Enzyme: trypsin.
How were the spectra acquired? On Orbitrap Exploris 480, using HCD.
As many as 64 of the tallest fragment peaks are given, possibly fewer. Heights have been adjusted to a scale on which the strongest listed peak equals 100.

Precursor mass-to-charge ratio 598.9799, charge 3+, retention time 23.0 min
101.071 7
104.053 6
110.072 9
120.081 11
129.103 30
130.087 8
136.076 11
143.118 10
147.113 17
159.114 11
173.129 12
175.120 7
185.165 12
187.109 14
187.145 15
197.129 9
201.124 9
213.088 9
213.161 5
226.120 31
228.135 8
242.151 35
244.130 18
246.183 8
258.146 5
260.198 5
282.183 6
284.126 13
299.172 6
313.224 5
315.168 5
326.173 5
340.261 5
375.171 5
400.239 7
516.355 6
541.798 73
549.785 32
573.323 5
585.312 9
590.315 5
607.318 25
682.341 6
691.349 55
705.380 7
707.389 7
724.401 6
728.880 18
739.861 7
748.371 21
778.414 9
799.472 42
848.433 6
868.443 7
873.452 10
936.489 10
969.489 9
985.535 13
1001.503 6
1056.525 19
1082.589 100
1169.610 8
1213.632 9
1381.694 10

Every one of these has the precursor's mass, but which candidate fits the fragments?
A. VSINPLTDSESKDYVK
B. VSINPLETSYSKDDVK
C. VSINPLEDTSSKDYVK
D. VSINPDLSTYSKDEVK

Option D, VSINPDLSTYSKDEVK.

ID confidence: secure
Marked peaks: 147.113 [y1 +K], 246.183 [y2 +V], 705.380 [y6], 868.443 [y7 +Y], 969.489 [y8 +T], 1056.525 [y9 +S], 1169.610 [y10 +L], 585.312 [y10²⁺], 1381.694 [y12 +PD], 691.349 [y12²⁺], 748.371 [y13²⁺ +N], 848.433 [y15²⁺ +SI], 187.109 [b2 +VS], 129.103 [y1-H2O], 130.087 [y1-NH3], 682.341 [y12-H2O²⁺], 739.861 [y13-NH3²⁺], 282.183 [b3-H2O], 159.114 [a2], 315.168 [internal SIN], 326.173 [internal PDL], 136.076 [imm. Y]